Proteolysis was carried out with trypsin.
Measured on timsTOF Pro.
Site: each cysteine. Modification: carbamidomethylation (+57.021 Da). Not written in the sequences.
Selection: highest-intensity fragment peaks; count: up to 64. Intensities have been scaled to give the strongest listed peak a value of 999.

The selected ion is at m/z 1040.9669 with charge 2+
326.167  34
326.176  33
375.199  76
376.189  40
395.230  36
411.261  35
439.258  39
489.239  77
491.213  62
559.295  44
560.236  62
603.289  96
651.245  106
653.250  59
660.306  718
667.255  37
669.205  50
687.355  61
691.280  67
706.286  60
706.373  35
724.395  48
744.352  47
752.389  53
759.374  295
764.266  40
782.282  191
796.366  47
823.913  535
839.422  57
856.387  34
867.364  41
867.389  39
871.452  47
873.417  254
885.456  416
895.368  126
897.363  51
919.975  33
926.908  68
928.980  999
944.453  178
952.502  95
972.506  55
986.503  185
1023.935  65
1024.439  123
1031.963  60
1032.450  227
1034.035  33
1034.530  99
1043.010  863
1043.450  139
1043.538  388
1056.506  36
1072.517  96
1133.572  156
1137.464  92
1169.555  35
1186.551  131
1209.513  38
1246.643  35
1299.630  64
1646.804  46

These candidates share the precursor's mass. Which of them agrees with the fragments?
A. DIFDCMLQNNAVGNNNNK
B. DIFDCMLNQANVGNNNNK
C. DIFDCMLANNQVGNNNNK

B fits best. Matched b and y ions per candidate: 15 for A, 17 for B and 13 for C.

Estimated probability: 0.99
Annotation:
m/z 375.199: y3
m/z 376.189: b3
m/z 489.239: y4
m/z 491.213: b4
m/z 603.289: y5
m/z 651.245: b5
m/z 660.306: y6
m/z 759.374: y7
m/z 764.266: b6-H2O
m/z 782.282: b6
m/z 856.387: y8-NH3
m/z 873.417: y8
m/z 895.368: b7
m/z 926.908: y16++
m/z 944.453: y9
m/z 1031.963: precursor-H2O++
m/z 1032.450: precursor-NH3++
m/z 1072.517: y10
m/z 1137.464: b9
m/z 1186.551: y11
m/z 1299.630: y12